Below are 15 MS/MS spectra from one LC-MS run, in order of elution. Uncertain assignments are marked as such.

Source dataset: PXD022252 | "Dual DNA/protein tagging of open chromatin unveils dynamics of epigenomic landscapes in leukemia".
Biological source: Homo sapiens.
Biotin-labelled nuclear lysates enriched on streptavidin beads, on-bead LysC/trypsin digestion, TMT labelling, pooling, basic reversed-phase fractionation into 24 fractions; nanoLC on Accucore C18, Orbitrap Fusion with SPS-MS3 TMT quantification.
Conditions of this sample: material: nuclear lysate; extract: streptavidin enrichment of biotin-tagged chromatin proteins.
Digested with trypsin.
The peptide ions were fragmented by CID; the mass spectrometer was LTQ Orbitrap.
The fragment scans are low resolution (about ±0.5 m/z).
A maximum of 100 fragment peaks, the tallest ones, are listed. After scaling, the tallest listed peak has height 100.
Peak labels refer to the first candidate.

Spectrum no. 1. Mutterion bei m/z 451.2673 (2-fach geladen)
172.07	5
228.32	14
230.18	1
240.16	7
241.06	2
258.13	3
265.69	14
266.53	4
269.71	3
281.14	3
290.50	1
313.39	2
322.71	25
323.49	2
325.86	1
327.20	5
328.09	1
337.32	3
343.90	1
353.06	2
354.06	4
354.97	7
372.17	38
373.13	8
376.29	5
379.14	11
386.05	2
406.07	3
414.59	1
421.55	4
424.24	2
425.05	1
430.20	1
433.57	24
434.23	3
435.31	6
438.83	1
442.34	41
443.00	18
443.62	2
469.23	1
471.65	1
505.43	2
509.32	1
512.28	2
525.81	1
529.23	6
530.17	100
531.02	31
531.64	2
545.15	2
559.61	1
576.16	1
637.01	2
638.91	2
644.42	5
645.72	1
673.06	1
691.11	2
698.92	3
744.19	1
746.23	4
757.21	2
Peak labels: no ion series assigned
Top hit: unknown

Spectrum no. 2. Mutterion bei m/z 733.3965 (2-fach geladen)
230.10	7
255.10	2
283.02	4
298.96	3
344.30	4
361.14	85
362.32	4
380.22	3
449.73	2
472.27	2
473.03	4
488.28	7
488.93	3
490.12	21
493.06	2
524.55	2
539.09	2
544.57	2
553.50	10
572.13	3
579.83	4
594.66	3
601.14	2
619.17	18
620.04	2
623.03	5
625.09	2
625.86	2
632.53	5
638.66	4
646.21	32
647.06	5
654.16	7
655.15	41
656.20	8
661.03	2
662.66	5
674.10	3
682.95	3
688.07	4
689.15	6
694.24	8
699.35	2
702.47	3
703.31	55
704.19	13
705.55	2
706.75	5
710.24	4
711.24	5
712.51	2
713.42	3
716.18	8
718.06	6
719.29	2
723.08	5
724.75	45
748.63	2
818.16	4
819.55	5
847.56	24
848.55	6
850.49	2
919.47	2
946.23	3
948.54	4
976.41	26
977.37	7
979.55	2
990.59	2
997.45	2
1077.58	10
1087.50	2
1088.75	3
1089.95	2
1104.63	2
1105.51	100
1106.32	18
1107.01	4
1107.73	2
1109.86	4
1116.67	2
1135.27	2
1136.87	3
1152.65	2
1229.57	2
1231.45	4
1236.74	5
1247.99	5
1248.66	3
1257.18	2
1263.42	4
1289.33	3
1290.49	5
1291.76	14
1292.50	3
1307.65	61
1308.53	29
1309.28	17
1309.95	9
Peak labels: y(2) or b(1) 361.14, y(3) 490.12, y(6)^2+ or b(5)^2+ 553.50, y(4)-18 601.14, y(4) 619.17, y(4) M+1 620.04, b(6)^2+ 646.21, precursor-18^2+ 724.75, b(3) 847.56, b(3) M+1 848.55, a(4) 948.54, b(4) 976.41, b(4) M+1 977.37, a(5) 1077.58, y(6) 1105.51, y(6) M+1 1106.32, b(6) 1291.76
Top hit: (+229.16)-MK(+229.16)EEEWR (prob. 98%)
Formula: C59[13C]8H106N14[15N]2O18S
Intensity explained: 46%
Backbone bonds with an ion: 4 of 6
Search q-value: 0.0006
Protein: Paired amphipathic helix protein Sin3a (SIN3A, Q96ST3)

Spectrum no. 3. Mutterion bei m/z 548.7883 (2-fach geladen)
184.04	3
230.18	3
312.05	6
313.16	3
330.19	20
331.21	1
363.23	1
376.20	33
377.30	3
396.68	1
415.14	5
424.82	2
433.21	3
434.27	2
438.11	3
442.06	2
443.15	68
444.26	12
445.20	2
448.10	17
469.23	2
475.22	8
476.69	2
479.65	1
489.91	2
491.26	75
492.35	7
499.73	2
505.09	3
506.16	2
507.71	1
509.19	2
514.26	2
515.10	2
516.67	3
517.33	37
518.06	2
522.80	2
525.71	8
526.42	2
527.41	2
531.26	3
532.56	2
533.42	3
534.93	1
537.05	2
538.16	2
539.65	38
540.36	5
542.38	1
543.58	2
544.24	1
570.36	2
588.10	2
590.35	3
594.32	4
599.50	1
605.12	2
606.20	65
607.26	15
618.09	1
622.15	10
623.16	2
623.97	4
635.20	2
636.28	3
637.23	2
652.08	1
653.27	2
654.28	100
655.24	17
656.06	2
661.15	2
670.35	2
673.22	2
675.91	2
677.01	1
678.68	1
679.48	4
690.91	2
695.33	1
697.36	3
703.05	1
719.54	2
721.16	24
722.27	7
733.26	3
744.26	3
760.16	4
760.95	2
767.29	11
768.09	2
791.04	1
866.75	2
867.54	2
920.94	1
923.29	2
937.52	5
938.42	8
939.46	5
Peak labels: no ion series assigned
Top hit: unidentified

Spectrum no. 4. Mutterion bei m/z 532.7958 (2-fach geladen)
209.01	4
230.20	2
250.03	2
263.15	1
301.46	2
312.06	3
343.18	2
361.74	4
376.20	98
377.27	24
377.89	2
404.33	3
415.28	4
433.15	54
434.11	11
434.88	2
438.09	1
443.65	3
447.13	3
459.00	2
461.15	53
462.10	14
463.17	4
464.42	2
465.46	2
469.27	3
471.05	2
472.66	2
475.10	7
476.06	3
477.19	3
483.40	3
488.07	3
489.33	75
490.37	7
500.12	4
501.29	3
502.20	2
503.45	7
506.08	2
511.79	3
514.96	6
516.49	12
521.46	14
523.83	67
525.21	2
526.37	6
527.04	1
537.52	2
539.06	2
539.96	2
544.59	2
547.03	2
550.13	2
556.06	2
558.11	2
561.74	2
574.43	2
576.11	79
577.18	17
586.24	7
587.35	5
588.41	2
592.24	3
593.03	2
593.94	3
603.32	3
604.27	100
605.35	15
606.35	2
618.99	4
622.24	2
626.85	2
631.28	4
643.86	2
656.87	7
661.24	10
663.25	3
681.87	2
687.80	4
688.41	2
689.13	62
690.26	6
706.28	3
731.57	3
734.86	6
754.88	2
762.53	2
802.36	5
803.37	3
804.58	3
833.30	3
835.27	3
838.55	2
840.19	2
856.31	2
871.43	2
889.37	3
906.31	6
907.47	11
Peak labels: no ion series assigned
Top hit: unidentified

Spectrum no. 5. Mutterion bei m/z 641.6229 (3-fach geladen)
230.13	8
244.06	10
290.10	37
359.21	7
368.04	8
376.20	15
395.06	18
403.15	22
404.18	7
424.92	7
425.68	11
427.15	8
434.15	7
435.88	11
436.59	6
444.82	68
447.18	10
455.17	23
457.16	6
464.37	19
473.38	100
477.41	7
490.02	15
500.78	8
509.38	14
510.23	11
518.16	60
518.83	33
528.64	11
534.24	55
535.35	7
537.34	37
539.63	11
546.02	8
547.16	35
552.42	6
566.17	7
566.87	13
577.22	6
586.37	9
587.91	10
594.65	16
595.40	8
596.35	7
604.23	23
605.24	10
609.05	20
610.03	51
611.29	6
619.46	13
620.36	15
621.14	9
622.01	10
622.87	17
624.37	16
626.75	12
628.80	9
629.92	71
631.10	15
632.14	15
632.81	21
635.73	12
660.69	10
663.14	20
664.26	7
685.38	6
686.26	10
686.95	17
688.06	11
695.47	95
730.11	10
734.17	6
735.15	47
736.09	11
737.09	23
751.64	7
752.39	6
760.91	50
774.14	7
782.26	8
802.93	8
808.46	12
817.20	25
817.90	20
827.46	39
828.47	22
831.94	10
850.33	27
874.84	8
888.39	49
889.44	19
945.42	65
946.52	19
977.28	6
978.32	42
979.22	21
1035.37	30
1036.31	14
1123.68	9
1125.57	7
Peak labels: y(2) 290.10, b(1) 359.21, y(3) 403.15, y(3) M+1 404.18, y(7)^2+ 444.82, y(8)^2+ 473.38, b(8)^2+ 518.16, y(4) 534.24, y(4) M+1 535.35, y(9)^2+ 537.34, b(3) 547.16, b(9)^2+ 566.87, y(10)^2+ 594.65, b(4) 604.23, b(4) M+1 605.24, precursor-18^3+ 635.73, y(11)^2+ 660.69, y(5) 663.14, y(5) M+1 664.26, b(11)-18^2+ 686.26, b(11)^2+ 695.47, b(5) 735.15, b(5) M+1 736.09, b(12)^2+ 760.91, b(13)-18^2+ 808.46, b(13)^2+ 817.20, b(6) 850.33, b(14)^2+ 874.84, y(7) 888.39, y(7) M+1 889.44, y(8) 945.42, y(8) M+1 946.52, b(7) 978.32, b(7) M+1 979.22, b(8) 1035.37, b(8) M+1 1036.31
Top hit: (+229.16)-EGMGMDQGPQEMIDR (prob. 99%)
Formula: C74[13C]4H128N21[15N]O28S3
Intensity explained: 56%
Backbone bonds with an ion: 13 of 14
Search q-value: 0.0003
Protein: MAP kinase-activating death domain protein (MADD, Q8WXG6)

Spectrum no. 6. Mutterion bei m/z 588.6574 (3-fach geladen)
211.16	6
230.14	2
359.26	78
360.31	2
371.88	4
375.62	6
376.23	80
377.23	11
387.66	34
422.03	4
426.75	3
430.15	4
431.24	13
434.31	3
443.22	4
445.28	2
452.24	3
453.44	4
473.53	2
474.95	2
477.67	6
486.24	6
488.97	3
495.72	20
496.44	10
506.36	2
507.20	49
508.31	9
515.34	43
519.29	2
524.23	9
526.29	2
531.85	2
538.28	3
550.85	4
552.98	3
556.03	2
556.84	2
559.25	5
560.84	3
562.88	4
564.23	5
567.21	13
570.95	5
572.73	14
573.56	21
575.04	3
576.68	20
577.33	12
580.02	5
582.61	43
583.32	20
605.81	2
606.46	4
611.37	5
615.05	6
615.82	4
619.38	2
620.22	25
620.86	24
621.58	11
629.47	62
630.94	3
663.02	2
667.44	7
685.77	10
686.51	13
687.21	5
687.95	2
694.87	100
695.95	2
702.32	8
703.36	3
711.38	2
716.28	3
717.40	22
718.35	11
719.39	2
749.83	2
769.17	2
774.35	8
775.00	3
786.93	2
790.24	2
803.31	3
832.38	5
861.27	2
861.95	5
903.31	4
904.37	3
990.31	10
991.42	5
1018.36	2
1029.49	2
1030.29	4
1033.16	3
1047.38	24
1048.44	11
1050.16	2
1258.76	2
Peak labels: y(4)^2+ or y(1)-17 359.26, y(1) 376.23, y(1) M+1 377.23, y(5)^2+ 387.66, y(6)^2+ 431.24, b(7)^2+ 495.72, y(2) 507.20, y(2) M+1 508.31, b(8)-18^2+ 515.34, b(8)^2+ 524.23, y(8)^2+ 531.85, b(9)^2+ 572.73, precursor-18^3+ 582.61, y(3) 620.22, b(10)^2+ 629.47, b(11)-18^2+ 685.77, b(11)^2+ 694.87, b(4) 702.32, b(4) M+1 703.36, y(4) or y(11)^2+ 717.40, y(5) 774.35, b(6) 903.31, b(6) M+1 904.37, b(7) 990.31, b(7) M+1 991.42, b(8) 1047.38, b(8) M+1 1048.44
Top hit: (+229.16)-TLEESNSGPLMK(+229.16) (prob. 99%)
Formula: C70[13C]8H132N16[15N]2O25S
Intensity explained: 66%
Backbone bonds with an ion: 7 of 11
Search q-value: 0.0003
Protein: Protein phosphatase 1D (PPM1D, O15297)

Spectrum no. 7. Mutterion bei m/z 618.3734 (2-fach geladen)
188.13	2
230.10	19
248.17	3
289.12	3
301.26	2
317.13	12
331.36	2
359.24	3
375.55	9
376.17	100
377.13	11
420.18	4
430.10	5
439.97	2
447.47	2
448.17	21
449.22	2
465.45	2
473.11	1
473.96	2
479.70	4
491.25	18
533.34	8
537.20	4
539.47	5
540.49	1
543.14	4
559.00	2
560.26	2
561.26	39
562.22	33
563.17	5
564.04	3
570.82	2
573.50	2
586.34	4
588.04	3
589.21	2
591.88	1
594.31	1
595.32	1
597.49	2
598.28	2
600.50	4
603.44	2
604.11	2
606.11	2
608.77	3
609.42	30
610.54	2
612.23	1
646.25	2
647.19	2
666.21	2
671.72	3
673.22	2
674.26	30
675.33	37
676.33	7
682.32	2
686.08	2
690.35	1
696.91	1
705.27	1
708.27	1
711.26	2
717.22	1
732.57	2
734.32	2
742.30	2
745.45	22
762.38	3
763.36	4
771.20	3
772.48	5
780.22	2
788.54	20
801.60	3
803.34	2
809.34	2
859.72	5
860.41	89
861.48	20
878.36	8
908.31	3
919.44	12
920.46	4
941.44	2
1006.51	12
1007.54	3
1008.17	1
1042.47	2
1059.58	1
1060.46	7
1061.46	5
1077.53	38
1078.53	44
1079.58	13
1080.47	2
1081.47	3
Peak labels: y(1)-17 359.24, y(1) 376.17, b(1) 377.13, a(2) 420.18, b(2) 448.17, b(2) M+1 449.22, a(3) 533.34, b(3) 561.26, precursor-18^2+ 609.42, b(4) 674.26, y(4) 675.33, y(4) M+1 676.33, y(5) 788.54, b(5) 803.34, b(6) 860.41, b(6) M+1 861.48
Top hit: (+229.16)-M(+15.99)AIIEGK(+229.16) (prob. 98%)
Formula: C49[13C]8H100N10[15N]2O15S
Intensity explained: 50%
Backbone bonds with an ion: 6 of 6
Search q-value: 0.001
Protein: Vascular endothelial growth factor receptor 1 (FLT1, P17948)

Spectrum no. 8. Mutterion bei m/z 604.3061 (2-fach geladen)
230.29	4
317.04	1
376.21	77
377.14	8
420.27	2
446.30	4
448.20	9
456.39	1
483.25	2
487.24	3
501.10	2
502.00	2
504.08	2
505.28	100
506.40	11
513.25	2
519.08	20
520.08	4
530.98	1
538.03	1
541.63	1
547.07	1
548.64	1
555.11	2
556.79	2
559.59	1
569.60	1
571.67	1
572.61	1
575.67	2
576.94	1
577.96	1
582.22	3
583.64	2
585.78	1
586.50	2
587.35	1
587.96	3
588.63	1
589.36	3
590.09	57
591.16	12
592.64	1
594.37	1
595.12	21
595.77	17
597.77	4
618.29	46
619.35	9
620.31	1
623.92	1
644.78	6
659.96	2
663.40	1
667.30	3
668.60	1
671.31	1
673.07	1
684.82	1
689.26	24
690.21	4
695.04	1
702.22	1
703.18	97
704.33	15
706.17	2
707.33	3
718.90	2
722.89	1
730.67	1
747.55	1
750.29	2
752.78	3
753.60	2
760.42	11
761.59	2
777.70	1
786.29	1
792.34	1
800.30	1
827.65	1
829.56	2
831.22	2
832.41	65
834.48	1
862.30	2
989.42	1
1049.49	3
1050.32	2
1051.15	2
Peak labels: no ion series assigned
Top hit: no reliable match

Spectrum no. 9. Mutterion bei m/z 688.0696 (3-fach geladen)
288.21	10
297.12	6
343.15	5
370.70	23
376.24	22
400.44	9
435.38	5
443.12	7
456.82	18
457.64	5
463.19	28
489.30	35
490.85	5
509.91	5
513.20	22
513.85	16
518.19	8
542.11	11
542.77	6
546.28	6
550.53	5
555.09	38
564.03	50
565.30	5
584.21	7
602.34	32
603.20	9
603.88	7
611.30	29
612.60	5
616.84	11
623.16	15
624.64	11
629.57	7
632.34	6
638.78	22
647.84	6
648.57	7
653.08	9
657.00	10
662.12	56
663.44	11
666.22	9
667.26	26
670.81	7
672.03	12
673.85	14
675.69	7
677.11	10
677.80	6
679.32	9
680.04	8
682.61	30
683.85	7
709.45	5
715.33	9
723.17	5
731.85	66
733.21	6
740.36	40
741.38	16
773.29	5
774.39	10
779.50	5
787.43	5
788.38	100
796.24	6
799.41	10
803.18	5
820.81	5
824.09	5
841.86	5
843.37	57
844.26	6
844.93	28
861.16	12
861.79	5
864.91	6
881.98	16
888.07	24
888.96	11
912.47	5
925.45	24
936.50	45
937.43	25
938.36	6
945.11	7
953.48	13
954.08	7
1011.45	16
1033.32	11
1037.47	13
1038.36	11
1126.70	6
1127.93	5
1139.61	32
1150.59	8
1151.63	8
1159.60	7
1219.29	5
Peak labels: y(2) 288.21, b(4)^2+ 400.44, b(5)^2+ 456.82, y(4) 546.28, b(7)-18^2+ 555.09, b(7)^2+ 564.03, b(8)^2+ 612.60, y(11)^2+ 632.34, b(9)-18^2+ 653.08, b(9)^2+ 662.12, y(6) 740.36, y(6) M+1 741.38, b(4) 799.41, b(13)^2+ 888.07, b(5) 912.47, y(8) 936.50, y(8) M+1 937.43, y(9) 1037.47, b(7) 1126.70, y(10) 1150.59
Top hit: (+229.16)-RLYHILTPVPPEELR (prob. 99%)
Formula: C93[13C]4H157N24[15N]O24
Intensity explained: 27%
Backbone bonds with an ion: 8 of 14
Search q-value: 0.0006
Protein: Polynucleotide 5'-hydroxyl-kinase NOL9 (NOL9, Q5SY16)

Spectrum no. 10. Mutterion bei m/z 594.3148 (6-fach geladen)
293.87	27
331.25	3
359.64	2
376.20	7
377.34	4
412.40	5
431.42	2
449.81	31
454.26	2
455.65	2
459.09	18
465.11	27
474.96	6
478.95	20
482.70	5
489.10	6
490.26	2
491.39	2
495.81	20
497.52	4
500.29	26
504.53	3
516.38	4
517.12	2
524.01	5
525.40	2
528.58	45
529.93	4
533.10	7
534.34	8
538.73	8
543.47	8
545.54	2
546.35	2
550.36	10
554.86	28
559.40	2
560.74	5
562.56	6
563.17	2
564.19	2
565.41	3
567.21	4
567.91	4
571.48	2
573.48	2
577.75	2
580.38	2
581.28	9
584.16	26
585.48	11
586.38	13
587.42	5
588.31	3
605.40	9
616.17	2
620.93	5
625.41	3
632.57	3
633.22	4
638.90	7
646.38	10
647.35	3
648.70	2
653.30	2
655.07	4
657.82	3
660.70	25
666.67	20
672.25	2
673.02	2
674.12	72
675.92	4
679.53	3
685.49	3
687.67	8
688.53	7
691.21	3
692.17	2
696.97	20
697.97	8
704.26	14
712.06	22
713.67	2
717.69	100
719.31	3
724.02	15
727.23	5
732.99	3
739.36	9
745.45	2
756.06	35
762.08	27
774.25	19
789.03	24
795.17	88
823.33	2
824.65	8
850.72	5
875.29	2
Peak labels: y(1) 376.20, b(6)^2+ 459.09, b(9)^2+ 646.38, y(9)^2+ 674.12, b(10)^2+ 696.97, y(17)^3+ 724.02, b(18)^3+ 739.36, y(12)^2+ 824.65
Top hit: (+229.16)-AHLDHIPDYTPPLLTTISPEQESDERK(+229.16) (prob. 95%)
Formula: C152[13C]8H252N38[15N]2O51
Intensity explained: 15%
Backbone bonds with an ion: 6 of 26
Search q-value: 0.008
Protein: CLK4-associating serine/arginine rich protein (CLASRP, Q8N2M8)

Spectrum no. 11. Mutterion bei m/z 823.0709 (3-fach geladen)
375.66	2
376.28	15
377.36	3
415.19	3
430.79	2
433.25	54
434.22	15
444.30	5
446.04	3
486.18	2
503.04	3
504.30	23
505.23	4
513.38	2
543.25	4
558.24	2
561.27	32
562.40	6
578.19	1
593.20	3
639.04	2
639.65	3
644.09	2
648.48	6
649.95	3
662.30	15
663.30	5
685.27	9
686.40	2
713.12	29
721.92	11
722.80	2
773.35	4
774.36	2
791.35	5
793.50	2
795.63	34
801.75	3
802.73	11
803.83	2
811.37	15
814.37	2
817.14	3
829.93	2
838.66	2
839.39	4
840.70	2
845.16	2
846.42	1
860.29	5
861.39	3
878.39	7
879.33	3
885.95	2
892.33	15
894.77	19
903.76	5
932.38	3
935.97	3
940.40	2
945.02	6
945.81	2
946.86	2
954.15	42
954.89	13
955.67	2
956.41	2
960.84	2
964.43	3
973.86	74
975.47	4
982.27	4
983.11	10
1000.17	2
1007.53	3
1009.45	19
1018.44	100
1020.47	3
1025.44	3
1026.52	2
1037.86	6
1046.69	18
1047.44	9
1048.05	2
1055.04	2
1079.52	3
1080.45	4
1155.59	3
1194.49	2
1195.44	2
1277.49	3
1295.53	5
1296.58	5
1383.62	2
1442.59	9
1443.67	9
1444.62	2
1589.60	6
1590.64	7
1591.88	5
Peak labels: no ion series assigned
Top hit: none found

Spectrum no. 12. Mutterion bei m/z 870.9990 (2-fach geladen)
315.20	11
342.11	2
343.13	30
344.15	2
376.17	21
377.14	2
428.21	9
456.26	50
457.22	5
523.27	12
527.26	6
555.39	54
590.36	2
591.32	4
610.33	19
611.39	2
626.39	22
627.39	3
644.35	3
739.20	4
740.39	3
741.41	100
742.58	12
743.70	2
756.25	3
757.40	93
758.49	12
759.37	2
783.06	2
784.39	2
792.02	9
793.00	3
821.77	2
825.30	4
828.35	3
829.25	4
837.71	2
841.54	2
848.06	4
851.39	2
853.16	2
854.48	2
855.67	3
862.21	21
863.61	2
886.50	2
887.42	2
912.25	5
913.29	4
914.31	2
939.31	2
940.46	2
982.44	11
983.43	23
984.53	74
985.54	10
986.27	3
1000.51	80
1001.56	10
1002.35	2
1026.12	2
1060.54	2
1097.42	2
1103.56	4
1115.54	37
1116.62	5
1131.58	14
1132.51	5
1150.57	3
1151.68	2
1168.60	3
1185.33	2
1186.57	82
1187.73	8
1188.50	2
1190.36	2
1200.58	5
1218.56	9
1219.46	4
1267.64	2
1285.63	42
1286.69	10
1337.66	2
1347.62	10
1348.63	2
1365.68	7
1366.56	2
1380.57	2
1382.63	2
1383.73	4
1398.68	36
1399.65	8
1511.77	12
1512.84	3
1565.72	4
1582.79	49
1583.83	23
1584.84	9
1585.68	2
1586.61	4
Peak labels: a(1) 315.20, b(1) 343.13, y(1) 376.17, y(1) M+1 377.14, a(2) 428.21, b(2) 456.26, b(2) M+1 457.22, y(2) 523.27, b(3) 555.39, y(3) 610.33, y(3) M+1 611.39, b(4) 626.39, b(4) M+1 627.39, b(5) 741.41, b(5) M+1 742.58, y(4) 757.40, y(4) M+1 758.49, b(6)-18 851.39, y(5)-18 854.48, precursor-18^2+ 862.21, y(6)-18 982.44, y(6)-17 983.43, b(7) 984.53, b(7) M+1 985.54, y(6) 1000.51, y(6) M+1 1001.56, y(7)-18 1097.42, a(8) 1103.56, y(7) 1115.54, y(7) M+1 1116.62, b(8) 1131.58, b(8) M+1 1132.51, y(8)-18 1168.60, y(8) 1186.57, y(8) M+1 1187.73, b(9)-18 1200.58, b(9) 1218.56, b(9) M+1 1219.46, y(9)-18 1267.64, y(9) 1285.63, y(9) M+1 1286.69, a(10) 1337.66, b(10)-18 1347.62, b(10) 1365.68, b(10) M+1 1366.56, y(10) 1398.68, y(10) M+1 1399.65
Top hit: (+229.16)-LLVADQDFSFK(+229.16) (prob. 99%)
Formula: C76[13C]8H131N15[15N]2O22
Intensity explained: 82%
Backbone bonds with an ion: 9 of 10
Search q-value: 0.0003
Protein: Oxidoreductase NAD-binding domain-containing protein 1 (OXNAD1, Q96HP4)

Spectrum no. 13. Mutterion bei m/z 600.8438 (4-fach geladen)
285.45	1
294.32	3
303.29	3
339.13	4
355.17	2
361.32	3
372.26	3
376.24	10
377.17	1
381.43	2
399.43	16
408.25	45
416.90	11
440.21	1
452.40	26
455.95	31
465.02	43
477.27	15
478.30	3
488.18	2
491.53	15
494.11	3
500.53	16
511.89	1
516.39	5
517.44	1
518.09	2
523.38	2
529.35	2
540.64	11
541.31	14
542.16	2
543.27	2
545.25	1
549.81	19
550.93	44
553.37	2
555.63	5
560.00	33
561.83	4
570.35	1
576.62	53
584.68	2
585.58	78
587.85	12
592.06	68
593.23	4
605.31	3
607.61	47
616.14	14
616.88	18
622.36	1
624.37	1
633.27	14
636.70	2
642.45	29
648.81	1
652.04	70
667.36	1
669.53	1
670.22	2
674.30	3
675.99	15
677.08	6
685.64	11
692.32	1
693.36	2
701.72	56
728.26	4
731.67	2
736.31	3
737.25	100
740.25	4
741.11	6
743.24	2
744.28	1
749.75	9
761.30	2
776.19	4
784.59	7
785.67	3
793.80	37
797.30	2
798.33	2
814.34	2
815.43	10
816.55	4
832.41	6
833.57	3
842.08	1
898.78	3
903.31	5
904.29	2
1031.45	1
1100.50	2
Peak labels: y(3)^2+ 303.29, b(1) 361.32, y(1) 376.24, y(1) M+1 377.17, y(5)^2+ 408.25, b(6)^2+ 416.90, b(7)^2+ 452.40, y(6)^2+ 465.02, y(2) 477.27, y(2) M+1 478.30, y(7)^2+ 500.53, y(8)^2+ 549.81, b(9)-18^2+ 550.93, b(9)^2+ 560.00, y(9)^2+ 585.58, y(3) 605.31, b(10)-18^2+ 607.61, b(10)^2+ 616.14, b(11)^2+ 652.04, b(4) 674.30, y(11)^2+ 685.64, b(12)^2+ 701.72, b(13)^2+ 737.25, y(12)^2+ 749.75, b(14)^2+ 793.80, y(5) 815.43, y(5) M+1 816.55, b(6) 832.41, b(6) M+1 833.57, b(7) 903.31, b(7) M+1 904.29, b(9)-18 1100.50
Top hit: (+229.16)-MPSESAAQSLAVALPLQTK(+229.16) (prob. 99%)
Formula: C100[13C]8H184N24[15N]2O32S
Intensity explained: 63%
Backbone bonds with an ion: 14 of 18
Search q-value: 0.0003
Protein: Pleiotropic regulator 1 (PLRG1, O43660)

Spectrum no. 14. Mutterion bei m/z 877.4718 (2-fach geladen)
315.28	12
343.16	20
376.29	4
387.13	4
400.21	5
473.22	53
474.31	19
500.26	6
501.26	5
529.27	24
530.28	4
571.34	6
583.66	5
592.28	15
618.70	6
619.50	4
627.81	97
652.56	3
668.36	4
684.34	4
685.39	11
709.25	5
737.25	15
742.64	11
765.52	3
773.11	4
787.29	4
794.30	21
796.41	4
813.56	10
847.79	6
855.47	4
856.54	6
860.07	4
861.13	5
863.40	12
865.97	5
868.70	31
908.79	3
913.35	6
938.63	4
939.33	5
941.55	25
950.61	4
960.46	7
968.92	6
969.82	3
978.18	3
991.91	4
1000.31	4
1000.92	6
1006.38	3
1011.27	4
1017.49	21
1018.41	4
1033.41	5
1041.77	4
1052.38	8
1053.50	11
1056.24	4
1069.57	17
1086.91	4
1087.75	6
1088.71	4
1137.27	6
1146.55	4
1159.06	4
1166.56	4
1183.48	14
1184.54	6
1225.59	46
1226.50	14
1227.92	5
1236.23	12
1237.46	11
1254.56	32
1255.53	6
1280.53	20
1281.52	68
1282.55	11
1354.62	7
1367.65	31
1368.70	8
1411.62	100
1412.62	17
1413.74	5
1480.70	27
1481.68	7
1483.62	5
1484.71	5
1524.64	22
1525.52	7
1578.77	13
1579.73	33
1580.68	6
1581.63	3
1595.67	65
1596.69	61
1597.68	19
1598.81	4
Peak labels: no ion series assigned
Top hit: unassigned

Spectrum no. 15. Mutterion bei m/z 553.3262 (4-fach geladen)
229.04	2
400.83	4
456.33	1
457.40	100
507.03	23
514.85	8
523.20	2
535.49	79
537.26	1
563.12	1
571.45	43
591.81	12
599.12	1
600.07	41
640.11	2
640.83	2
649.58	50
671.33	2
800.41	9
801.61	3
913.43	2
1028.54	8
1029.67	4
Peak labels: b(6)^2+ 400.83, y(6)^2+ or b(7)^2+ 457.40, y(7)^2+ 507.03, b(8)^2+ 514.85, y(2) 523.20, y(8)^2+ 535.49, b(9)^2+ 571.45, y(9)^2+ 591.81, b(10)^2+ 600.07, y(10)^2+ or b(11)^2+ 649.58, b(5) 671.33, b(6) 800.41, b(8) 1028.54, b(8) M+1 1029.67
Top hit: (+229.16)-LGSIAEIDLGVPPPVM(+15.99)K(+229.16) (prob. 99%)
Formula: C95[13C]8H174N20[15N]2O28S
Intensity explained: 96%
Backbone bonds with an ion: 6 of 16
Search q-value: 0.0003
Protein: Serrate RNA effector molecule homolog (SRRT, Q9BXP5)